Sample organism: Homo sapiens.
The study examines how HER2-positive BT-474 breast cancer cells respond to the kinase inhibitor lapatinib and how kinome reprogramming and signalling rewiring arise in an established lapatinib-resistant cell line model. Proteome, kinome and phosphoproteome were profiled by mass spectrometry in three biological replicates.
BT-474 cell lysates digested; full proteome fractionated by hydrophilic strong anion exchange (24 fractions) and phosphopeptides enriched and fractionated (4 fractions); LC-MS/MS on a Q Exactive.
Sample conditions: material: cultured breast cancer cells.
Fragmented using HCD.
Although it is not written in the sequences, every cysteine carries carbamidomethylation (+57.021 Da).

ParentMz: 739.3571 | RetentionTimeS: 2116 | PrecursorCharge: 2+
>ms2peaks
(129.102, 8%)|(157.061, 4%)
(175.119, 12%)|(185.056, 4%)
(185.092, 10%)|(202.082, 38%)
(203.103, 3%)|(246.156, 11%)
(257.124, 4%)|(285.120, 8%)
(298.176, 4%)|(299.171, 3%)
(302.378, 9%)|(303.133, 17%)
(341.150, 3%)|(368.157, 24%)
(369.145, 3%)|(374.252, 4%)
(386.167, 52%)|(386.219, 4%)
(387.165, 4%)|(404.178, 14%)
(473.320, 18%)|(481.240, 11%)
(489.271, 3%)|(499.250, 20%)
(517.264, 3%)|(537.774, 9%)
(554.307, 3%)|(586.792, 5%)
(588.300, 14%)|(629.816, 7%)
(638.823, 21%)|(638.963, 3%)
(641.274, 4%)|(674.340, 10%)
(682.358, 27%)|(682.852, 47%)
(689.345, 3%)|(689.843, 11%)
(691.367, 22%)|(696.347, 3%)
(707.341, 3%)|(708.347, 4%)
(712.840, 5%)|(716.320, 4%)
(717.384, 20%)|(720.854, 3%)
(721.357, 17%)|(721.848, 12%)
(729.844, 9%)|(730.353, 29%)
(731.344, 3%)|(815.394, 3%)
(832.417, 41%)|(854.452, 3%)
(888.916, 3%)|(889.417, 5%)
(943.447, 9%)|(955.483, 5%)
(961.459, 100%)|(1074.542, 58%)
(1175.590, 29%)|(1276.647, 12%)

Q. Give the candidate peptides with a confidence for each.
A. SNTTIEDEDVKAR [very strong]

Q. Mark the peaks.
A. 961.459 y8+; 1074.542 y9+; 386.167 b4-H2O+; 832.417 y7+; 202.082 b2+; 730.353 parent-H2O++; 1175.590 y10+; 638.823 y11++; 717.384 y6+; 499.250 b5-H2O+; 473.320 y4+; 303.133 b3+; 588.300 y10++; 404.178 b4+; 1276.647 y11+; 175.119 y1+; 246.156 y2+; 185.092 int. TT-H2O; 537.774 y9++; 943.447 y8-H2O+; 285.120 b3-H2O+; 629.816 y11-H2O++; 374.252 y3+; 185.056 b2-NH3+; 815.394 y7-NH3+; 203.103 int. TT; 517.264 b5+

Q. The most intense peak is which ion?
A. m/z 961.459: y8+, the last 8 residues (EDEDVKAR), charge 1+.

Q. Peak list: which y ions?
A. y1, y2, y3, y4, y6, y7, y8, y9, y10 and y11.

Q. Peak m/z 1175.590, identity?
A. Ion: y10+. m/z: 1175.590. Corresponds to the last 10 residues (TIEDEDVKAR), charge 1+.

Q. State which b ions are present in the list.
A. b2, b3, b4 and b5.